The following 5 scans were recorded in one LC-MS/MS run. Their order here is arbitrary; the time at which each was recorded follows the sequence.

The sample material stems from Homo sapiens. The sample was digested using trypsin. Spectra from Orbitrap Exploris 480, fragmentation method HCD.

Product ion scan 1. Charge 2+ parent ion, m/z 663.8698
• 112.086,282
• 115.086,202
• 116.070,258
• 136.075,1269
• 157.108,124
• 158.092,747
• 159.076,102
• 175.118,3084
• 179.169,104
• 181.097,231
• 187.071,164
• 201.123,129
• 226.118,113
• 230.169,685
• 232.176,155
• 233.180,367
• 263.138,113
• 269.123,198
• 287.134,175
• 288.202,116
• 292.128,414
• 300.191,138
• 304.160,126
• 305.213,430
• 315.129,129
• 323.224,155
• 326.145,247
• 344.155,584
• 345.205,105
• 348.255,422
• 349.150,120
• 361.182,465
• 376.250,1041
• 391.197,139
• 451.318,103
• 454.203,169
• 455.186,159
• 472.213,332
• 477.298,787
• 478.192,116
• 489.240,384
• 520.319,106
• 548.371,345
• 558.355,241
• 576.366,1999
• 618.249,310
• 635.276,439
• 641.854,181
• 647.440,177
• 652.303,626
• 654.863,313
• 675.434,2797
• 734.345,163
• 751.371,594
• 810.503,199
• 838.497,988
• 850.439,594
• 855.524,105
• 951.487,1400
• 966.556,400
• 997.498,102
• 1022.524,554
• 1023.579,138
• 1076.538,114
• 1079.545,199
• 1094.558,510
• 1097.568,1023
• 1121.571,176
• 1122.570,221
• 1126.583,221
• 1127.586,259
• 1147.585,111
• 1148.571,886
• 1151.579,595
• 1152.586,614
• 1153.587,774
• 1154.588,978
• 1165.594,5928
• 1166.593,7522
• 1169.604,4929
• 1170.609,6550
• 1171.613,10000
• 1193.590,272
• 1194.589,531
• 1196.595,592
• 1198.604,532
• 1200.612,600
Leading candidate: [+304.2071]-ATVVYQGER
Match confidence: firm
Peaks accounted for: 112.09 = immonium R-NH3, 136.08 = immonium Y, 157.11 = y1-H2O, 158.09 = y1-NH3, 175.12 = y1, 287.13 = y2-NH3, 300.19 = int(TVV), 304.16 = y2, 305.21 = intact tag, 315.13 = int(QGE), 344.16 = y3-NH3, 348.26 = a1, 349.15 = int(YQG), 361.18 = y3, 376.25 = b1, 391.20 = int(VYQ), 472.21 = y4-NH3, 477.30 = b2, 478.19 = int(YQGE), 489.24 = y4, 548.37 = a3, 558.36 = b3-H2O, 576.37 = b3, 635.28 = y5-NH3, 647.44 = a4, 652.30 = y5, 654.86 = p-H2O++, 675.43 = b4, 734.35 = y6-NH3, 751.37 = y6, 810.50 = a5, 838.50 = b5, 850.44 = y7, 951.49 = y8, 966.56 = b6, 1023.58 = b7
Eluted at 42.0 min

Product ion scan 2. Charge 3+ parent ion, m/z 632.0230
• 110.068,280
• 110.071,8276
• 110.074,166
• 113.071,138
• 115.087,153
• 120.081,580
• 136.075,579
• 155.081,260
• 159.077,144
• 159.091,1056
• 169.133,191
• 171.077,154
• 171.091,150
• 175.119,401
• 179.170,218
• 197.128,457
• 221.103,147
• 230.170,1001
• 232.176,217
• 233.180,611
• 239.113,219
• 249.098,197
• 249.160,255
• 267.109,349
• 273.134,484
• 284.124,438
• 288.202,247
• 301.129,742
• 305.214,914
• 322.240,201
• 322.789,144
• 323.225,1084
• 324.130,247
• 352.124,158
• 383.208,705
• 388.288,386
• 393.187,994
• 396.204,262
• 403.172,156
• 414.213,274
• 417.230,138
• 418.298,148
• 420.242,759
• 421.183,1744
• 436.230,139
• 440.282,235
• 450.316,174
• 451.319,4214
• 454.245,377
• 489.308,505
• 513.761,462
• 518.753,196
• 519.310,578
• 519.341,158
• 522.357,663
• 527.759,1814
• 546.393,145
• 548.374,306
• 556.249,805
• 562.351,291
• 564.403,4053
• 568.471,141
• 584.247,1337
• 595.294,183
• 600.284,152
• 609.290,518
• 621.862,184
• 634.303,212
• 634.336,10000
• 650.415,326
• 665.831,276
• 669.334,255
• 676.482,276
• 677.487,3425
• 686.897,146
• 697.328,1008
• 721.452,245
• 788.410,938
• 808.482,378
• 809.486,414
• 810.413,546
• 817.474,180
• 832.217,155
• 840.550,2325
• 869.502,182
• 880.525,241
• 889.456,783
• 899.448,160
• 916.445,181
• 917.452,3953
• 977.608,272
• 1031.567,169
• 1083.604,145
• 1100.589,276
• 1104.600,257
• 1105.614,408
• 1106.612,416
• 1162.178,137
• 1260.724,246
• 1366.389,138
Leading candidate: [+304.2071]-DVDPGEHYILK[+304.2071]
Match confidence: firm
Peaks accounted for: 110.07 = immonium H, 136.08 = immonium Y, 155.08 = int(PG), 239.11 = int(EH-CO), 249.10 = int(EH-H2O), 267.11 = int(EH), 273.13 = int(HY-CO), 284.12 = int(PGE), 301.13 = int(HY), 305.21 = intact tag, 324.13 = int(GEH), 414.21 = int(HYI), 420.24 = b1, 421.18 = int(PGEH), 451.32 = y1, 489.31 = y5++, 518.75 = b7-H2O++, 519.31 = b2, 527.76 = b7++, 546.39 = y2-H2O, 564.40 = y2, 584.25 = int(PGEHY), 600.28 = b8-H2O++, 609.29 = b8++, 621.86 = y8-H2O++, 634.34 = b3, 665.83 = b9++, 677.49 = y3, 697.33 = int(PGEHYI), 788.41 = b5, 840.55 = y4, 889.46 = a6, 899.45 = b6-H2O, 917.45 = b6, 977.61 = y5, 1260.72 = y8
Eluted at 66.2 min

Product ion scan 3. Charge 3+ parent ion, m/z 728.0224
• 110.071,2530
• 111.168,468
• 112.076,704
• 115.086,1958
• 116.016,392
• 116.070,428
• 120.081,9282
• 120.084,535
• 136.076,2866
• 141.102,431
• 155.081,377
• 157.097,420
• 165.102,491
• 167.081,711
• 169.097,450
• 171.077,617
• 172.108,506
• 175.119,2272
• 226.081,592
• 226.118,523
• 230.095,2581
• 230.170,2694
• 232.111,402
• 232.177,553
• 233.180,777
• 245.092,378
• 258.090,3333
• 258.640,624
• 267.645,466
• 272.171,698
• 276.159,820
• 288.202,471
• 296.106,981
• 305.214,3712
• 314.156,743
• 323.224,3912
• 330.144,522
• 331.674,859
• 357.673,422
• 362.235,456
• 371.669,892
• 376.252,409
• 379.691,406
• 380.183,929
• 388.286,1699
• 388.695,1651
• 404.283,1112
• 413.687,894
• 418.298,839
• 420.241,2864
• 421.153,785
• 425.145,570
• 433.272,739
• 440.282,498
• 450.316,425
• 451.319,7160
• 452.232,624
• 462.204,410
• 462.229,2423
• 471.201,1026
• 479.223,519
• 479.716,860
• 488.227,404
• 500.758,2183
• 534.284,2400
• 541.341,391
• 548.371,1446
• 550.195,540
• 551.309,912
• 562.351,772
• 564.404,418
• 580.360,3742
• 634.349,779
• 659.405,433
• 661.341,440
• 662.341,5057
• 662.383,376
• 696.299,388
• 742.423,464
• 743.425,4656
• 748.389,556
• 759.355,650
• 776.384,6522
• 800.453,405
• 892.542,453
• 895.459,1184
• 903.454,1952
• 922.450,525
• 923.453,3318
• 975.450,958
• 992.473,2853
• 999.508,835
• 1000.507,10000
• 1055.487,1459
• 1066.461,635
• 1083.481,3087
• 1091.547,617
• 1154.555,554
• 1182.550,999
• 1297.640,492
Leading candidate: [+304.2071]-DNQNFC[+57.0215]VPC[+57.0215]YEK[+304.2071]
Match confidence: firm
Peaks accounted for: 120.08 = immonium F, 136.08 = immonium Y, 230.10 = int(PC[+57.0215]-CO), 258.09 = int(PC[+57.0215]), 305.21 = intact tag, 420.24 = b1, 421.15 = int(PC[+57.0215]Y), 451.32 = y1, 452.23 = y4++, 500.76 = y5++, 534.28 = b2, 550.20 = int(PC[+57.0215]YE), 562.35 = y2-H2O, 580.36 = y2, 634.35 = a3, 662.34 = b3, 743.43 = y3, 748.39 = a4, 759.36 = b4-NH3, 776.38 = b4, 895.46 = a5, 903.45 = y4, 923.45 = b5, 1000.51 = y5, 1055.49 = a6, 1066.46 = b6-NH3, 1083.48 = b6, 1154.56 = a7, 1182.55 = b7
Eluted at 70.9 min

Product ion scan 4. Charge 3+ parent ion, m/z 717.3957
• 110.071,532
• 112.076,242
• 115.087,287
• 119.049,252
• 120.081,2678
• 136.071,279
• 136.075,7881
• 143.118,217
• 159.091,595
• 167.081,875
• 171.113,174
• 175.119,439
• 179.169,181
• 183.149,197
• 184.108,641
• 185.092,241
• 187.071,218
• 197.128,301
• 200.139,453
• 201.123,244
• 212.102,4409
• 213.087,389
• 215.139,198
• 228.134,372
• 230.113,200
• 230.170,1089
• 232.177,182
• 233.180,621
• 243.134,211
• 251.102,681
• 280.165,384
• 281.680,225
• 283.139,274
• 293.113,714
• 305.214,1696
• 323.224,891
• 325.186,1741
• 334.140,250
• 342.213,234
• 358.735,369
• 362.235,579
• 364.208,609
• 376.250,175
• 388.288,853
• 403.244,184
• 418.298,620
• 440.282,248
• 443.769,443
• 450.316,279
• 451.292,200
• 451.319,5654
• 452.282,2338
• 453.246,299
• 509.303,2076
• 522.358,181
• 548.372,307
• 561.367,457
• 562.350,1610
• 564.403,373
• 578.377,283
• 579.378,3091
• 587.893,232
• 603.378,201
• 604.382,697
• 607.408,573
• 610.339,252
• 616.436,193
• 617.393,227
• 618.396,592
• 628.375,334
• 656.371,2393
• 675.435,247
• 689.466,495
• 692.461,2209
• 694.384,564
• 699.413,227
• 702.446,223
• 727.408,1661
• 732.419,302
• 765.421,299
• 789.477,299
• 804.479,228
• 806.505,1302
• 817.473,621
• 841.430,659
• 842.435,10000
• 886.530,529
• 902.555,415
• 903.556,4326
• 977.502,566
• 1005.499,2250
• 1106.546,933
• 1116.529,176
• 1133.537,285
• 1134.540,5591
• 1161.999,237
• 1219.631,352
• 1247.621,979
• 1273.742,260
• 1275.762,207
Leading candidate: [+304.2071]-GFFADYEIPNLQK[+304.2071]
Match confidence: firm
Peaks accounted for: 120.08 = immonium F, 136.08 = immonium Y, 184.11 = int(PN-CO), 187.07 = int(AD), 200.14 = int(NL-CO), 212.10 = int(PN), 215.14 = int(EI-CO), 228.13 = int(NL), 243.13 = int(EI), 281.68 = y2-NH3++, 293.11 = int(YE), 305.21 = intact tag, 325.19 = int(IPN), 334.14 = int(FAD), 362.24 = b1, 443.77 = y5-NH3++, 451.32 = y1, 452.28 = y5++, 453.25 = int(PNLQ), 509.30 = b2, 561.37 = y2-H2O, 562.35 = y2-NH3, 579.38 = y2, 628.38 = a3, 656.37 = b3, 675.44 = y3-NH3, 692.46 = y3, 699.41 = a4, 727.41 = b4, 789.48 = y4-NH3, 806.51 = y4, 842.44 = b5, 886.53 = y5-NH3, 903.56 = y5, 977.50 = a6, 1005.50 = b6, 1106.55 = a7, 1116.53 = b7-H2O, 1134.54 = b7, 1219.63 = a8, 1247.62 = b8
Eluted at 98.6 min

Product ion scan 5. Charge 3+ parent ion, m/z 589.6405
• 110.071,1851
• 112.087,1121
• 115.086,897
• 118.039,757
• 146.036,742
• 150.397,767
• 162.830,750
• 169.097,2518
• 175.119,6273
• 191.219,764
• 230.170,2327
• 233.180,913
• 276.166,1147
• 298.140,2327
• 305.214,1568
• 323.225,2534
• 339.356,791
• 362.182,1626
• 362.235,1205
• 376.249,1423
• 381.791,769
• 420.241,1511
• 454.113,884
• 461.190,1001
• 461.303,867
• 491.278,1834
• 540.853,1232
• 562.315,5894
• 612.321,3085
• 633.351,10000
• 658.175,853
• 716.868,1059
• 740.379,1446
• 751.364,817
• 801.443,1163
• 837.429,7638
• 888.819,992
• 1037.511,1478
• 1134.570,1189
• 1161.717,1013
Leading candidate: [+304.2071]-DAAAPAEPQAQHTR
Match confidence: firm
Peaks accounted for: 110.07 = immonium H, 112.09 = immonium R-NH3, 169.10 = int(AP), 175.12 = y1, 276.17 = y2, 298.14 = int(PAE), 305.21 = intact tag, 362.18 = y6-NH3++, 420.24 = b1, 491.28 = b2, 562.32 = b3, 612.32 = y5, 633.35 = b4, 740.38 = y6, 801.44 = b6, 837.43 = y7, 1037.51 = y9, 1134.57 = y10
Eluted at 24.3 min